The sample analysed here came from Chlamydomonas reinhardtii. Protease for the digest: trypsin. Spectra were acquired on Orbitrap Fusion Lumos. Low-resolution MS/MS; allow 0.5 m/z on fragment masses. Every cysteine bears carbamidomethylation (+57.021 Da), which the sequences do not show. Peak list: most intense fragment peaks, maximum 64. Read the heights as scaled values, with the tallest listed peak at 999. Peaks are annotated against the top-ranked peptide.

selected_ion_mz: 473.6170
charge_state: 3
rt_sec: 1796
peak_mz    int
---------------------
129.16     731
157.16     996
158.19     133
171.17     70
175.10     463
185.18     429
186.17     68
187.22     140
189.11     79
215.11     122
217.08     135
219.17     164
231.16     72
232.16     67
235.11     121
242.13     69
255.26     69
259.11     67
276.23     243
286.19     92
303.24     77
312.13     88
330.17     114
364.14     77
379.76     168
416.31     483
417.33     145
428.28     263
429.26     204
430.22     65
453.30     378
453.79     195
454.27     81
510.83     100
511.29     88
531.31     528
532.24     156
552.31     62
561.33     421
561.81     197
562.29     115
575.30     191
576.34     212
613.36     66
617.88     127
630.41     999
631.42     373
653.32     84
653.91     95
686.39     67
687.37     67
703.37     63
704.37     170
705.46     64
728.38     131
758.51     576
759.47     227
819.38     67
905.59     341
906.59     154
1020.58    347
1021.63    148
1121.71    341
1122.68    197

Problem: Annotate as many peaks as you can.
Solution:
- y1 +R, 175.10
- y2 +K, 303.24
- y3 +I, 416.31
- y4 +D, 531.31
- y5 +V, 630.41
- y6 +K, 758.51
- y6++, 379.76
- y7 +F, 905.59
- y7++, 453.30
- y8 +D, 1020.58
- y8++, 510.83
- y9 +T, 1121.71
- y9++, 561.33
- y10++ +I, 617.88
- y11++ +A, 653.32
- b2 +LA, 185.18
- y2-NH3, 286.19
- y5-NH3, 613.36
- y9-H2O++, 552.31
- a2 or y1-H2O, 157.16
- y3 isotope, 417.33
- y4 isotope, 532.24
- y5 isotope, 631.42
- y6 isotope, 759.47
- y7 isotope, 906.59
- y8 isotope, 1021.63
- y9 isotope, 1122.68

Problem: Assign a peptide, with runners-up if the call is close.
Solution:
1. LAITDFKVDIKR (prob. 99%)

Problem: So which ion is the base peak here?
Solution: You are looking at y5 at m/z 630.41, which corresponds to the last 5 residues (VDIKR), charge 1+.

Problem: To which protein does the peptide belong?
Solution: Large ribosomal subunit protein eL14 domain-containing protein (CHLRE_17g701200v5, A8IQE3), residues 53 to 64.

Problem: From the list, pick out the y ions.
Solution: y1, y2, y3, y4, y5, y6, y7, y8, y9, y10 and y11.